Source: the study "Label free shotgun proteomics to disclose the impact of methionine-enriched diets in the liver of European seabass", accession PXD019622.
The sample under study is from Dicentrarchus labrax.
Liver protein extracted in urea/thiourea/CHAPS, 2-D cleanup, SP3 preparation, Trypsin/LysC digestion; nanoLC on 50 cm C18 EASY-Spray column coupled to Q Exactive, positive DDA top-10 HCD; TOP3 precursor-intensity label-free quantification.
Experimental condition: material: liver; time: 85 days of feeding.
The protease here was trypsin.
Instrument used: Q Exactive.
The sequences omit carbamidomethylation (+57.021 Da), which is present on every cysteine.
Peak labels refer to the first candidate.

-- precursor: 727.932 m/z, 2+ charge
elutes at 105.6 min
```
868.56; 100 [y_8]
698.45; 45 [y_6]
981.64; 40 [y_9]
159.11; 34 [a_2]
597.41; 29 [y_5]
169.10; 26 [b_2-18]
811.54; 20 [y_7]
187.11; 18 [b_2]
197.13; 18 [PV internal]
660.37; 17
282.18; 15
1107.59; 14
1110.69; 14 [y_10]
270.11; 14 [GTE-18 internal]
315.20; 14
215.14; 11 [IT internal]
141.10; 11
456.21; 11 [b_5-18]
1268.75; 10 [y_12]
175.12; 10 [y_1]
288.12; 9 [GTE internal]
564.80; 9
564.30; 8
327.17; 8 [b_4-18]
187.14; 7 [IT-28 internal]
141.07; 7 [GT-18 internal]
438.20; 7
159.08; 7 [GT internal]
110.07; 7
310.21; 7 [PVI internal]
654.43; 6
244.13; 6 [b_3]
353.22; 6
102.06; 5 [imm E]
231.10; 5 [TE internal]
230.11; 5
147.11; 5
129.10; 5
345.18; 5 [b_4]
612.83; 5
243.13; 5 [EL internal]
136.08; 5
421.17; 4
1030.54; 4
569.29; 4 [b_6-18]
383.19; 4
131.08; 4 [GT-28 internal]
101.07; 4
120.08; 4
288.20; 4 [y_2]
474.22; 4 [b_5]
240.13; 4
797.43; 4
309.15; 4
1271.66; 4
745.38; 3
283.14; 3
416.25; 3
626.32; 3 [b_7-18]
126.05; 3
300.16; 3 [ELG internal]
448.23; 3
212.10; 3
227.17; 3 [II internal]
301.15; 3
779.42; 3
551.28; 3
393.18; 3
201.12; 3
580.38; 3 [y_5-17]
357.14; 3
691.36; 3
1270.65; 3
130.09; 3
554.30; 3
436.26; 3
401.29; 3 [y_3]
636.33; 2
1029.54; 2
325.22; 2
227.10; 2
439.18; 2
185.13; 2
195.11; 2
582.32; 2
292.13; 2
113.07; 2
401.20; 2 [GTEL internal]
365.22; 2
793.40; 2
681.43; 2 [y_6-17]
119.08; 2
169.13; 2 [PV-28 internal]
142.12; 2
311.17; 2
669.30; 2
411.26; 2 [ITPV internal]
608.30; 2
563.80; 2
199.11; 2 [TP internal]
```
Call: SVGTELGITPVIIR
Confidence in the match: 99%
Not ruled out: none in contention
Mods: none; Elemental formula: C65H115N17O20; Calculated mass: 1453.8504 Da; Backbone bonds with an ion: 11 of 13; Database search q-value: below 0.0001; Precursor neutral mass: 1453.849 Da; Order not shown by the fragments: S1-V2, P10-V11